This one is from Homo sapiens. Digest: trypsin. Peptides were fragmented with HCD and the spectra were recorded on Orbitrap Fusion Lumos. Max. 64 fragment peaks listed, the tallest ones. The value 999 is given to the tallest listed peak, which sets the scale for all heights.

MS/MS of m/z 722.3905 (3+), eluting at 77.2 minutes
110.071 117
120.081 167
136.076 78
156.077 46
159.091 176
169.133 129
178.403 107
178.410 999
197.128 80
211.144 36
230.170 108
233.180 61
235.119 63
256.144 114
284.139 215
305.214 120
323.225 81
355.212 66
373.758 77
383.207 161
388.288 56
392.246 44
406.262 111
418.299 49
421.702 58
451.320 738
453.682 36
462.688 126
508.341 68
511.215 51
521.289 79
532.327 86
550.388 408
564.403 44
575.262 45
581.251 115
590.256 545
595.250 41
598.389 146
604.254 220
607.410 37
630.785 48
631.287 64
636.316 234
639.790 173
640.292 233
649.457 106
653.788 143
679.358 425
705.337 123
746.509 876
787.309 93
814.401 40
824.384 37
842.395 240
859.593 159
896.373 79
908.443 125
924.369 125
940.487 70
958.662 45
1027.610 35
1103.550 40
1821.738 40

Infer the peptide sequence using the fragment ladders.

The precursor's neutral mass is 2164.150 Da, given m/z 722.3905 and charge 3+.

Stepping through the y ions from the C-terminus, beginning from water plus a proton (19.018):
y1 451.320: +432.302 = K(+304.21)
y2 550.388: +99.068 = V
y3 649.457: +99.069 = V
y4 746.509: +97.052 = P
y5 859.593: +113.084 = L/I
y6 958.662: +99.069 = V
Delta (MH+ - last y): 1206.49 = an unassigned stretch

Start at 1.007 (a proton) and follow the b series from the N-terminus:
b1 406.262: +405.255 = T with the terminal +304.21
b2 521.289: +115.027 = D
b3 636.316: +115.027 = D
b4 787.309: +150.993 = C(+47.98)
b5 924.369: +137.060 = H

The complement of y 958.662 lies 283.13 from b 924.369: possibly P + W

From these steps alone: (tmtpro)-TDDC(triox)H[gap 283.13]VLPVVK(tmtpro). I and L are not distinguished.

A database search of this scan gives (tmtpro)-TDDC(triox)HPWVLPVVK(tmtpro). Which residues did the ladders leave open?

- PW: calculated 283.132, observed 283.13
Whole peptide: calculated 2164.148 Da, measured 2164.150.

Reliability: strong, 90%
Ion assignments: y1 at 451.320; y2 at 550.388; y3 at 649.457; y4 at 746.509; y4^2+ at 373.758; y5 at 859.593; y6 at 958.662; b1 at 406.262; b2 at 521.289; b3 at 636.316; b4 at 787.309; b5 at 924.369; b5^2+ at 462.688; b6^2+ at 511.215; b7^2+ at 604.254; b8^2+ at 653.788; b5-H2O^2+ at 453.682; b7-H2O^2+ at 595.250; a5 at 896.373; internal-PV-CO at 169.133; internal-PV at 197.128; internal-LP at 211.144; internal-HP at 235.119; internal-PW-CO at 256.144; internal-PW at 284.139; internal-PWV at 383.207; immonium H at 110.071; immonium W at 159.091; tag ion at 305.214